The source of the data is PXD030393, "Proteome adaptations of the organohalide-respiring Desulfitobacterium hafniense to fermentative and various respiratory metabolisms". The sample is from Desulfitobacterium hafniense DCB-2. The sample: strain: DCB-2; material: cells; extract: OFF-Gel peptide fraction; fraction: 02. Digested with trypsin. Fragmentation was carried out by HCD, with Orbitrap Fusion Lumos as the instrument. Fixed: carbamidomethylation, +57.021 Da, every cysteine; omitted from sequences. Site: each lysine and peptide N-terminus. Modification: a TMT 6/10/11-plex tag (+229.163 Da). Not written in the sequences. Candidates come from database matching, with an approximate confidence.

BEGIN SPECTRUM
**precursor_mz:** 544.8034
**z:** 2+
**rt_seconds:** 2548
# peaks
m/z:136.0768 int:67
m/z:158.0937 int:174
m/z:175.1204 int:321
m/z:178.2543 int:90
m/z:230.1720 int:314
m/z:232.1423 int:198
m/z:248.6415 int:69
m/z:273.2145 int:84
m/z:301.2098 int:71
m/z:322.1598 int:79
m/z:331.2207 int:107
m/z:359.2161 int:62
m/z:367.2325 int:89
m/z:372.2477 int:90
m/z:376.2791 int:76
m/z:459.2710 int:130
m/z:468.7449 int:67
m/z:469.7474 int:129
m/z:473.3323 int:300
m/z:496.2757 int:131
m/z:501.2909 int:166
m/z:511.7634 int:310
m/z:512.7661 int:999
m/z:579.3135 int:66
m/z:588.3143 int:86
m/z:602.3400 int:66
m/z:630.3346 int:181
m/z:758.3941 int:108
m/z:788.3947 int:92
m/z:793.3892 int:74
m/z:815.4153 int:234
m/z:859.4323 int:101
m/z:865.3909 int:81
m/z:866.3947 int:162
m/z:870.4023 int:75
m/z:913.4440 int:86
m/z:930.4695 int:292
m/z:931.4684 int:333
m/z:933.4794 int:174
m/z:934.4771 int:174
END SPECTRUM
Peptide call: AAEEQGVR - confident, 99%
Modified residues: only the fixed ones
Theoretical neutral mass: 1087.5825 Da
Bond coverage: 7 of 7
Source protein: Xylose isomerase domain protein TIM barrel (Dhaf_4027, B8FT21)
Species: Desulfitobacterium hafniense
Order not fixed by the main ion series: none
Interpreted peaks: y1+ (175.1204) | tag ion (230.1720) | b6+ (815.4153) | b4+ (630.3346) | y1-NH3+ (158.0937) | b3+ (501.2909) | y4+ (459.2710) | b5+ (758.3941) | y7+ (788.3947) | b2+ (372.2477) | y5+ (588.3143) | a1+ (273.2145) | b1+ (301.2098) | a4+ (602.3400)